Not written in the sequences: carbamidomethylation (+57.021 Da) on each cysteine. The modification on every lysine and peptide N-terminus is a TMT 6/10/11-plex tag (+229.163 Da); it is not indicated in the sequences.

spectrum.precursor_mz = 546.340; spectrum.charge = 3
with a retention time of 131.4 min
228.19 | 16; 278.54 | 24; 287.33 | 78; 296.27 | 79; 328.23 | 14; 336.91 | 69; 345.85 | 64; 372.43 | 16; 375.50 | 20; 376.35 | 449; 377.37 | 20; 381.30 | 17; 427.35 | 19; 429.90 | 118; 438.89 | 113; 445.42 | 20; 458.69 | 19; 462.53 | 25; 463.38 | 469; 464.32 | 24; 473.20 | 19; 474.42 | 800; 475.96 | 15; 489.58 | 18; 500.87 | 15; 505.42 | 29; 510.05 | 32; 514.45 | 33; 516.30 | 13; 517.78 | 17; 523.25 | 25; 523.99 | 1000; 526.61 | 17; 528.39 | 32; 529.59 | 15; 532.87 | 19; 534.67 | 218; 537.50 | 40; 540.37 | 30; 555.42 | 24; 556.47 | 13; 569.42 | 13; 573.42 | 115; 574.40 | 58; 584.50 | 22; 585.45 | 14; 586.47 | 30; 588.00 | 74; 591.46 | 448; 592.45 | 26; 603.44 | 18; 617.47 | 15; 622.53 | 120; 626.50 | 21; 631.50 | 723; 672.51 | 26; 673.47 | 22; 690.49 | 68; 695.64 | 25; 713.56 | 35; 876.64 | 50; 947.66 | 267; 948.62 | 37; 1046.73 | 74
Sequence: VLLASYAVQSK
Confidence in the match: confident, 99%
Theoretical neutral mass: 1635.9965 Da; Backbone bonds with an ion: 8 of 10; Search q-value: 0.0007; Precursor neutral mass: 1635.998 Da; Termini: one end was not made by the enzyme
Annotation: b8++ = 523.99; b7++ = 474.42; b10++ = 631.50; y2 = 463.38; y1 = 376.35; y3 = 591.46; b7 = 947.66; b10-H2O++ = 622.53; b6-H2O++ = 429.90; y3-H2O = 573.42; b6++ = 438.89; y3++ = 296.27; b9++ = 588.00; b8 = 1046.73; y4 = 690.49; y4++ = 345.85; b6 = 876.64; b3-H2O = 537.50; b7 M+1 = 948.62; b5 = 713.56; y4-H2O = 672.51; y3 M+1 = 592.45; b5-H2O = 695.64; y2 M+1 = 464.32; b3 = 555.42; b4 = 626.50; y1 M+1 = 377.37

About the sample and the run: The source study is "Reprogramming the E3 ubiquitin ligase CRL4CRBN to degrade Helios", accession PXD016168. The sample was prepared from Homo sapiens. Urea lysis, reduction/alkylation, methanol/chloroform precipitation, LysC/trypsin digestion, TMT 11-plex labelling, high-pH reversed-phase fractionation into 24 pooled fractions; nanoLC 190 min gradient on Orbitrap Fusion Lumos. Enzyme: trypsin. Fragmentation: CID; instrument: Orbitrap Fusion Lumos. Fragment tolerance: 0.5 m/z.